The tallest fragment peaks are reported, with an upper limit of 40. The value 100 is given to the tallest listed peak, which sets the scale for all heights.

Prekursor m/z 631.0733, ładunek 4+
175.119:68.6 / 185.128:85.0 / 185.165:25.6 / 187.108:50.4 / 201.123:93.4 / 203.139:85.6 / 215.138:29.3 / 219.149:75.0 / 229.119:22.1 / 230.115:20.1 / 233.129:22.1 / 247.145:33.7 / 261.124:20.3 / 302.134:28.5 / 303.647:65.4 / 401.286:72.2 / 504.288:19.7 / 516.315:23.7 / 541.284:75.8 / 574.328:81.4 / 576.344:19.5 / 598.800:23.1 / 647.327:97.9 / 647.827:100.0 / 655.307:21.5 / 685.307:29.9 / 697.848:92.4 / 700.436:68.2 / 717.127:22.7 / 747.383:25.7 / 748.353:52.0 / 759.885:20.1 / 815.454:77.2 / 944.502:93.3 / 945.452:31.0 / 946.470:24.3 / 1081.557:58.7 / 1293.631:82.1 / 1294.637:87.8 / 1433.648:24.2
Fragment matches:
647.827: y11++ isotope
647.327: y11++
201.123: int. SI
944.502: y8
697.848: y12++
1294.637: y11 isotope
185.128: b2
1293.631: y11
815.454: y7
541.284: y9++
401.286: y3
175.119: y1
700.436: y6
1081.557: y9
215.138: int. IT
747.383: y13++
516.315: y4
598.800: y10++
229.119: int. LD
655.307: b7-H2O
230.115: int. TQ
Likeliest peptide: AITQDGSIEIVTPDHEDALDILR
Probability: 0.99
Elemental formula: C108H177N29O40
Monoisotopic mass: 2520.2708 Da
Explained intensity: 64%
Neutral mass: 2520.264 Da
Stretches of unproven order: A1-I2, T3-I10, A18-L19

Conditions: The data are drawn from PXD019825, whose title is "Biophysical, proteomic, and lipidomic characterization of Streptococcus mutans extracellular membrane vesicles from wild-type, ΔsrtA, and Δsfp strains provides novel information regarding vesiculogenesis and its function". Biological source: Streptococcus mutans serotype C. Sample conditions: material: cytoplasmic membrane; medium: Terleckyj defined medium; genotype: srtA deletion. Peptides were produced with trypsin as the protease. Instrument = Q Exactive HF.